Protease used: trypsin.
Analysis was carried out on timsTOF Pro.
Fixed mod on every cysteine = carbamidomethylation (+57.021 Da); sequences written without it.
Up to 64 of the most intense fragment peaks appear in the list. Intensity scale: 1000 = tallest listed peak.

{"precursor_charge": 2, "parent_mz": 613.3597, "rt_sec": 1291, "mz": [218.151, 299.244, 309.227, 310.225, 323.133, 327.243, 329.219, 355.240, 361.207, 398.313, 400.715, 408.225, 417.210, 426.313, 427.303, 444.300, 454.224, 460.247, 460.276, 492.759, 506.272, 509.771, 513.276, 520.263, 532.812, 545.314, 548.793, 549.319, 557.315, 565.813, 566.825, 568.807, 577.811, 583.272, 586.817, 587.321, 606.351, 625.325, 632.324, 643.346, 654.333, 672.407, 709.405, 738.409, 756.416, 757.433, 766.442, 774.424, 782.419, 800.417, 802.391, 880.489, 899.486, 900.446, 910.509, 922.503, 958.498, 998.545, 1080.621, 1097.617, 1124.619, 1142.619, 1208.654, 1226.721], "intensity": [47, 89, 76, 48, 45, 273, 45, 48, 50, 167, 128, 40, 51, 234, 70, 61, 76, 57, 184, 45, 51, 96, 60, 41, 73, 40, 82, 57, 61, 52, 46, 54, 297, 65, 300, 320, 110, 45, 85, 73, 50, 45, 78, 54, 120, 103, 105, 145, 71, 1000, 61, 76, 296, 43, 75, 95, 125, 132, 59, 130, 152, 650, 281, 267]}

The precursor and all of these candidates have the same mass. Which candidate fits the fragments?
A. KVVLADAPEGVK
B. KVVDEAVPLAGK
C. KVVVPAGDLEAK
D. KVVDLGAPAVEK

C, namely KVVVPAGDLEAK. Matched fragment ions of the b and y series: 5 for A, 5 for B, 12 for C and 5 for D.

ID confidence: 0.99
Fragment matches: {"218.151": "y2", "299.244": "a3", "309.227": "b3-H2O", "327.243": "b3", "398.313": "a4", "400.715": "y8 2+", "426.313": "b4", "460.276": "y4", "549.319": "y11 2+", "583.272": "int PAGDLE", "632.324": "y6", "766.442": "b8", "782.419": "y8-H2O", "800.417": "y8", "899.486": "y9", "998.545": "y10", "1097.617": "y11"}